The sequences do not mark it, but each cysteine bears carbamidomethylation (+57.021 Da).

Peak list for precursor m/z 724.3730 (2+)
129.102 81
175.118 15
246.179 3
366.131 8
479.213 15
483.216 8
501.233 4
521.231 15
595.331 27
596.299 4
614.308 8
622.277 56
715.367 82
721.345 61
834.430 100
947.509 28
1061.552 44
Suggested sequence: EEKNILVTSGSDR, probability 99%
Modified residues: none
Chemical formula: C59H102N18O24
Calculated mass: 1446.7314 Da
Error: +0.0 ppm
Matched intensity: 81%
From protein: Tol-Pal system protein TolB (tolB, P0A173)
Position in protein: 22-34
Measured neutral mass: 1446.731 Da
Cleavage: one end was not made by the enzyme
Residues whose order the peaks leave open: S9-D12
Matched peaks:
- y8, 834.430
- p-H2O²⁺, 715.367
- y7, 721.345
- y6, 622.277
- y10, 1061.552
- y9, 947.509
- y11²⁺, 595.331
- y5, 521.231
- y1, 175.118
- b4-H2O, 483.216
- b5, 614.308
- b5-H2O, 596.299
- b4, 501.233

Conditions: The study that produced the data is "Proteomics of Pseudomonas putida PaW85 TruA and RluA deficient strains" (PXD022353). This sample is of Pseudomonas putida KT2440 origin. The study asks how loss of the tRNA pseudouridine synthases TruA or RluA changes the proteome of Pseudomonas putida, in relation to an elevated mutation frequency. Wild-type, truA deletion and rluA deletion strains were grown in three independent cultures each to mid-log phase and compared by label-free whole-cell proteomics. Sample conditions: strain: PaW85 (KT2440 isogenic); material: whole cells; genotype: wild type; medium: M9 glucose + casamino acids; time: mid-log phase. The peptides result from digestion with trypsin. Source instrument: LTQ Orbitrap XL.